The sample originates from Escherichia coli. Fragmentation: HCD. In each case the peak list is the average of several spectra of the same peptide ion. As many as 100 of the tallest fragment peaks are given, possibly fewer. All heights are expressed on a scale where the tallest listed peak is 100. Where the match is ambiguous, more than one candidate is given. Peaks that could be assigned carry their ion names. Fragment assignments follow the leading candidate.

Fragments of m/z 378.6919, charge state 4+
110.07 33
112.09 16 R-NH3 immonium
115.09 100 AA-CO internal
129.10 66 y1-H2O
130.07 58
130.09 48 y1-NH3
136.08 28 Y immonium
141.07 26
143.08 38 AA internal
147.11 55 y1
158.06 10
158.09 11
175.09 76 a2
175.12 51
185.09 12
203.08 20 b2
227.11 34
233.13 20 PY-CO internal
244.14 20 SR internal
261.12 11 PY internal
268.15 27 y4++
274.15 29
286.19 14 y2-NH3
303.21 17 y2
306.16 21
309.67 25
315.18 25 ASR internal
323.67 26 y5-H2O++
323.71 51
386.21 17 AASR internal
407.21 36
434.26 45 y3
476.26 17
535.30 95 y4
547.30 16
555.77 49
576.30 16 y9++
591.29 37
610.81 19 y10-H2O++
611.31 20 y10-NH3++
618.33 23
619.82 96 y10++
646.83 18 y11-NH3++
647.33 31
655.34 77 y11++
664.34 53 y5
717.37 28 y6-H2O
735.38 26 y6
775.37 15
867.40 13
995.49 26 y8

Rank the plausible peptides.
  MAASRPYAETMRK	0.99

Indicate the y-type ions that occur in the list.
y1, y2, y3, y4, y5, y6, y8, y9, y10 and y11.

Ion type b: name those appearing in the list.
b2.

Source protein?
ATP synthase gamma chain (atpG, P0ABA6), residues 39 to 51.

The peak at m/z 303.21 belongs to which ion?
Ion: y2. m/z: 303.21. Corresponds to the last 2 residues (RK), charge 1+.